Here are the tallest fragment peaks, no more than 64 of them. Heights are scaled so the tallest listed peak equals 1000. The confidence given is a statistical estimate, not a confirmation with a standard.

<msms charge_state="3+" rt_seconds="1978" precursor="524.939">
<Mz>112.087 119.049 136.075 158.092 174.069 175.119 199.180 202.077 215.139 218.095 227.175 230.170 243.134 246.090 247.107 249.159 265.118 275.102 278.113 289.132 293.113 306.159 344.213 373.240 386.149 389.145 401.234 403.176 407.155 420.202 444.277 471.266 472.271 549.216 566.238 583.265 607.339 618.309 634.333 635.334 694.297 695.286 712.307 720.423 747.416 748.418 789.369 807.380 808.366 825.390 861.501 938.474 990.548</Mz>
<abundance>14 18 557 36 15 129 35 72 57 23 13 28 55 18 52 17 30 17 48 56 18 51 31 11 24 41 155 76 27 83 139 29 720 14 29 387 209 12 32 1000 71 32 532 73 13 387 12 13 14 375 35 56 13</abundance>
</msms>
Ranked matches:
  (tmt)-NGAYLLEYNMR: very high, 99%
PTMs: a TMT 6/10/11-plex tag on the N-terminus; Molecular formula: C67[13C]4H110N17[15N]O20S; Monoisotopic mass: 1571.7969 Da; Share of listed intensity explained: 95%; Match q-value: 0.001; Protein: Phosphoribosylamine--glycine ligase (purD, A0A4U8VSZ9); Position in protein: 275-285; Measured neutral mass: 1571.795 Da; Residues whose order the peaks leave open: none
Marked peaks: 635.334 b4, 472.271 b3, 136.075 Y immonium, 712.307 y5, 748.418 b5, 583.265 y4, 825.390 y6, 607.339 a4, 401.234 b2, 444.277 a3, 175.119 y1, 420.202 y3, 403.176 y3-NH3, 720.423 a5, 694.297 y5-H2O, 215.139 int LE-CO, 289.132 y2-NH3, 938.474 y7, 243.134 int LE, 306.159 y2, 278.113 int YN, 389.145 int EYN-H2O, 158.092 y1-NH3, 861.501 b6, 199.180 int LL-CO, 695.286 y5-NH3, 344.213 b1, 265.118 int EY-CO, 566.238 y4-NH3, 230.170 whole tag, 407.155 int EYN, 218.095 int NM-CO, 246.090 int NM, 293.113 int EY, 275.102 int EY-H2O, 112.087 R-NH3 immonium, 808.366 y6-NH3, 807.380 y6-H2O, 990.548 b7, 227.175 int LL, 618.309 b4-NH3, 373.240 a2

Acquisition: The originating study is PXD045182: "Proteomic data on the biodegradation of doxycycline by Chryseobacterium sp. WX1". The sample was taken from Chryseobacterium sp. P567. Sample conditions: strain: WX1; material: cells; time: 24 h; medium: doxycycline degradation medium. Cleavage enzyme: trypsin. Which instrument and fragmentation? Orbitrap Exploris 480 and HCD.